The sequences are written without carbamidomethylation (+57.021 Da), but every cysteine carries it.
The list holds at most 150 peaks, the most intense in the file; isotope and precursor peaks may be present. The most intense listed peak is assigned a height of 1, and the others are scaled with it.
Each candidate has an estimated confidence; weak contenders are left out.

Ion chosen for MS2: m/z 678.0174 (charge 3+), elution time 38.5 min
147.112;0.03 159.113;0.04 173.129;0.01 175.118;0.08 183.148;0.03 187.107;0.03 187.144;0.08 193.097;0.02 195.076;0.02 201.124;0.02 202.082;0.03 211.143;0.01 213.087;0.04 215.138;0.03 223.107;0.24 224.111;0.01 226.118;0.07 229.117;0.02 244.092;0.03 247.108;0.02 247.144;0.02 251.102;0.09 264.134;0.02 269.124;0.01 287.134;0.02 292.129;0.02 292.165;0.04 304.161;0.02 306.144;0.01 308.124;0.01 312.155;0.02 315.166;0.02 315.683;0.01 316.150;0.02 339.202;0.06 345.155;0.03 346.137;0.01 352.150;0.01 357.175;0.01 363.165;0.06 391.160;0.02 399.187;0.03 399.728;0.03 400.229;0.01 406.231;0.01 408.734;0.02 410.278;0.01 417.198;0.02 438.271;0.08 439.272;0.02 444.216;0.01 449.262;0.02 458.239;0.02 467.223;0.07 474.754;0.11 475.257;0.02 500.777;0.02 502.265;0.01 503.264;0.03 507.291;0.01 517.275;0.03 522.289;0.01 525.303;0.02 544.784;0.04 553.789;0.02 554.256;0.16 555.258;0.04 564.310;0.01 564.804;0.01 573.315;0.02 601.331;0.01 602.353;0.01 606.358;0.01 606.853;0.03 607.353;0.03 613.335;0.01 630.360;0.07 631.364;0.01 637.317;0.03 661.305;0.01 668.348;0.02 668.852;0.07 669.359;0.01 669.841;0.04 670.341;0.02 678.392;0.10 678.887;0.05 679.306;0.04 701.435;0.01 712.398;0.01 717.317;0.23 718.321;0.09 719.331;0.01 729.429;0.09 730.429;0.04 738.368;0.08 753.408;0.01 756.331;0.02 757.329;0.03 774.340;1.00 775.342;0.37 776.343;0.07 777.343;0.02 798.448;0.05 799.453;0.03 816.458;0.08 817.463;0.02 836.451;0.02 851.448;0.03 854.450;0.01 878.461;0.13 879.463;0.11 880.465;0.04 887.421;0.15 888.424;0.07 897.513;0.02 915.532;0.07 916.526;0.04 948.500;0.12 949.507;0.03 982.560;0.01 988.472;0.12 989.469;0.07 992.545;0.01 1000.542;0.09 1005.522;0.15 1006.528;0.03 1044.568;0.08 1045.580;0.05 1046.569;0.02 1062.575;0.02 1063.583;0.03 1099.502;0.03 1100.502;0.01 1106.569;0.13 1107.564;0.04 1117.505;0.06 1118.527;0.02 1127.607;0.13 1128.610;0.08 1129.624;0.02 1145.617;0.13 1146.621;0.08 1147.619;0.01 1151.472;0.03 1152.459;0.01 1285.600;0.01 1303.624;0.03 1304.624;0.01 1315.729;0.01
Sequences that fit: {"KYPQLVSVETIGYSYER": "99%"}
Theoretical neutral mass: 2031.0313 Da
Mass error: -0.5 ppm
Share of listed intensity explained: 61%
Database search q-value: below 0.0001
Protein: Peptidase M14 domain-containing protein (NEZAVI_LOCUS11112, A0A9P0MRF5)
Residues: 128-144
Taxon: Nezara viridula
Order not shown by the fragments: K1-Y2, P3-Q4
Peak labels: 159.113 [int VS-CO], 175.118 [y_1+], 187.107 [int VS], 187.144 [int TI-CO], 201.124 [int VE-CO], 215.138 [int TI], 226.118 [int PQ], 229.117 [int VE], 287.134 [y_2-NH3+], 292.165 [b_2+], 304.161 [y_2+], 308.124 [int GYS], 315.683 [b_5++], 316.150 [int SVE], 339.202 [int PQL], 399.728 [b_7-H2O++], 400.229 [b_7-H2O++ isotope], 408.734 [b_7++], 417.198 [int SVET], 438.271 [int PQLV], 439.272 [int PQLV isotope], 444.216 [y_7++], 449.262 [b_8-H2O++], 467.223 [y_3+], 502.265 [int YPQL], 517.275 [b_4+], 525.303 [int PQLVS], 554.256 [y_4+], 555.258 [y_4+ isotope], 564.310 [b_10-H2O++], 564.804 [b_10-NH3++], 573.315 [b_10++], 613.335 [b_5-NH3+], 630.360 [b_5+], 631.364 [b_5+ isotope], 701.435 [a_6+], 712.398 [b_6-NH3+], 717.317 [y_5+], 718.321 [y_5+ isotope], 719.331 [y_5+ 2nd isotope], 729.429 [b_6+], 730.429 [b_6+ isotope], 756.331 [y_6-H2O+], 774.340 [y_6+], 775.342 [y_6+ isotope], 776.343 [y_6+ 2nd isotope], 777.343 [y_6+ 3rd isotope], 798.448 [b_7-H2O+], 799.453 [b_7-H2O+ isotope], 816.458 [b_7+], 817.463 [b_7+ isotope], 887.421 [y_7+], 888.424 [y_7+ isotope], 897.513 [b_8-H2O+], 915.532 [b_8+], 988.472 [y_8+], 989.469 [y_8+ isotope], 1044.568 [b_9+], 1045.580 [b_9+ isotope], 1099.502 [y_9-H2O+], 1100.502 [y_9-H2O+ isotope], 1117.505 [y_9+], 1127.607 [b_10-H2O+], 1128.610 [b_10-H2O+ isotope], 1145.617 [b_10+], 1146.621 [b_10+ isotope], 1147.619 [b_10+ 2nd isotope], 1285.600 [y_11-H2O+], 1303.624 [y_11+], 1304.624 [y_11+ isotope], 1315.729 [b_12+]
Apparently also in the isolation window: SYTGPLTDDFIK (2+), giving 147.112 [y_1+], 251.102 [b_2+], 352.150 [b_3+], 522.289 [y_4+], 637.317 [y_5+], 738.368 [y_6+], 851.448 [y_7+], 948.500 [y_8+], 1005.522 [y_9+], 1106.569 [y_10+]

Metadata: The biological material was derived from Nezara viridula. Sample details: material: salivary glands; sex and stage: mature female; extract: soluble protein extract, trypsin digest. Digestion of the proteins employed trypsin. The measurements were made on Q Exactive Plus.